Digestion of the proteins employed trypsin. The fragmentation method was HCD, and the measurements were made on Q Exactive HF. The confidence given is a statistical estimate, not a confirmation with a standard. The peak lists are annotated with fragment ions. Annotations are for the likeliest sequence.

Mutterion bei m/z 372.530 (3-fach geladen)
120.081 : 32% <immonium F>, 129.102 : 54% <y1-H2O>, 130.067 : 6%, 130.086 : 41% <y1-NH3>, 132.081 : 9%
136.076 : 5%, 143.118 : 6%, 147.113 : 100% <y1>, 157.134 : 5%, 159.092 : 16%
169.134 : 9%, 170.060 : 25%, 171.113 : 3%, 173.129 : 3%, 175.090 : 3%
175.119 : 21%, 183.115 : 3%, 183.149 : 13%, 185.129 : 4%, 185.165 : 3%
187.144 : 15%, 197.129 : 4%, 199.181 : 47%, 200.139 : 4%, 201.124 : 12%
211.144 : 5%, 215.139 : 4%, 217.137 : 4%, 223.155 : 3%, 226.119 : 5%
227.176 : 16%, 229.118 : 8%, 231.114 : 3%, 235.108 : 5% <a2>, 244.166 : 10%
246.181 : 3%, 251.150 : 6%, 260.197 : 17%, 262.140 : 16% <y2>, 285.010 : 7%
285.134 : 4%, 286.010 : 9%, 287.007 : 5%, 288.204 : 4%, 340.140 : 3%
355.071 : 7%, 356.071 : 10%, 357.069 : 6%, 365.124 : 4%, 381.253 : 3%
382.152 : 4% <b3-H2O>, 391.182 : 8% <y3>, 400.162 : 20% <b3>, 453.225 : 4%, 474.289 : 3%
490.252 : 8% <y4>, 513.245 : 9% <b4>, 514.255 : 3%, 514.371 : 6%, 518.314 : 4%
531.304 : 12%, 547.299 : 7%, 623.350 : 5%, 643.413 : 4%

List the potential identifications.
DFHLIVEDK, 99%

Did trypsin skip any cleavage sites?
The peptide contains none.